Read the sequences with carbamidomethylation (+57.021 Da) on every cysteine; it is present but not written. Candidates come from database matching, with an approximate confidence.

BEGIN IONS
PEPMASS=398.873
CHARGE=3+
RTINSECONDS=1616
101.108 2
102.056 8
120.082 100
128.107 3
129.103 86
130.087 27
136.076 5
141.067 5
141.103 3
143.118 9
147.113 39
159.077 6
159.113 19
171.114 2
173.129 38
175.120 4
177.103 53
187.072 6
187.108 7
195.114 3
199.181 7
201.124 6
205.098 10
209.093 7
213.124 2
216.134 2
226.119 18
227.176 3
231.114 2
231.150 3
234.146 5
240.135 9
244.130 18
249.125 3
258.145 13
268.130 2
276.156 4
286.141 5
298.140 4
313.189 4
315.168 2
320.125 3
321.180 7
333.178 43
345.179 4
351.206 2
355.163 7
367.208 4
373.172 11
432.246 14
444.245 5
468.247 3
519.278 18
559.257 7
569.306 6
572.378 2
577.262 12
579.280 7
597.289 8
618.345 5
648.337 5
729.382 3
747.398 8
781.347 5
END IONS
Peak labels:
| m/z | ion |
|---|---|
| 147.11 | y1 +K |
| 276.16 | y2 +E |
| 333.18 | y3 +G |
| 432.25 | y4 +V |
| 519.28 | y5 +S |
| 618.35 | y6 +V |
| 205.10 | b2 +GF |
| 320.13 | b3 +D |
| 577.26 | b5 +KE |
| 129.10 | y1-H2O |
| 130.09 | y1-NH3 |
| 258.15 | y2-H2O |
| 315.17 | y3-H2O |
| 729.38 | y7-H2O |
| 559.26 | b5-H2O |
| 177.10 | a2 |
| 159.08 | int GE-CO |
| 159.11 | int VS-CO |
| 187.07 | int GE |
| 187.11 | int VS |
| 216.13 | int DK-CO |
| 244.13 | int DK |
| 268.13 | int VGE-H2O |
| 286.14 | int VGE |
| 355.16 | int DKE-H2O |
| 373.17 | int DKE |
| 444.25 | int KEVS |
| 101.11 | immonium K |
| 102.06 | immonium E |
| 120.08 | immonium F |
Match: GFDKEVSVGEK - 99%
Modifications: none; Formula: C52H83N13O19; Explained intensity: 72%; Backbone bonds with an ion: 8 of 10; From protein: Large ribosomal subunit protein uL3 (rplC, A0A0B7H2S9); Observed mass: 1193.597 Da

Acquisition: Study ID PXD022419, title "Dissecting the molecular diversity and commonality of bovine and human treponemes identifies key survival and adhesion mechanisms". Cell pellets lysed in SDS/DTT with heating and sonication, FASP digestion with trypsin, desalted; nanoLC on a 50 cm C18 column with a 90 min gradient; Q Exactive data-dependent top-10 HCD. Recorded for this sample: material: cell pellet. Protease used: trypsin. Spectra from Q Exactive.